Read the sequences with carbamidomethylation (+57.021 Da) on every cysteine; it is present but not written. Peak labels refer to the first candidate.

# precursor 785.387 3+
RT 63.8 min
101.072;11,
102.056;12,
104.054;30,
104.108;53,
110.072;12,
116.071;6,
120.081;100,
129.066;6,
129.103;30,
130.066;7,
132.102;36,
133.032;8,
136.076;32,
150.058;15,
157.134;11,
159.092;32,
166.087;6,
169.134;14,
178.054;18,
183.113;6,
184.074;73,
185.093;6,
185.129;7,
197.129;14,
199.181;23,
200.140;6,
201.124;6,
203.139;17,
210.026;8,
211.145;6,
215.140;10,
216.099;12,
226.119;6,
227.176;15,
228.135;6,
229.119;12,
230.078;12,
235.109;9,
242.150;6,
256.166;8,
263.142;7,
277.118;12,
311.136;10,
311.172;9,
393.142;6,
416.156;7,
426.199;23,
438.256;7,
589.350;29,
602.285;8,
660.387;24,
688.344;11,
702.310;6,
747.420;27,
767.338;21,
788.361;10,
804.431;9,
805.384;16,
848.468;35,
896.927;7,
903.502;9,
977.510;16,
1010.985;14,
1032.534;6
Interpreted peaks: y1 132.102; y2 203.139; b7 804.431; b8 903.502; b9 1032.534; b12(2+) 688.344; b16(2+) 896.927; b18(2+) 1010.985; y2-H2O 185.129; b2-H2O 226.119; b4-H2O(2+) 228.135; imm Q 101.072; imm E 102.056; imm M 104.054
Assignment: KDKTSMLVEIDDMASQLDMAI - 90%
Calculated monoisotopic mass: 2353.1215 Da
Share of listed intensity explained: 18%
Backbone bonds with an ion: 8 of 20

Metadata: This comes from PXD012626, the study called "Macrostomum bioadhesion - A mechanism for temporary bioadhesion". The specimen is from Macrostomum lignano. Recorded for this sample: strain: DV1; material: tail tissue; extract: deglycosylated. Protease: Lys-N. MS/MS on Q Exactive, fragmentation by HCD.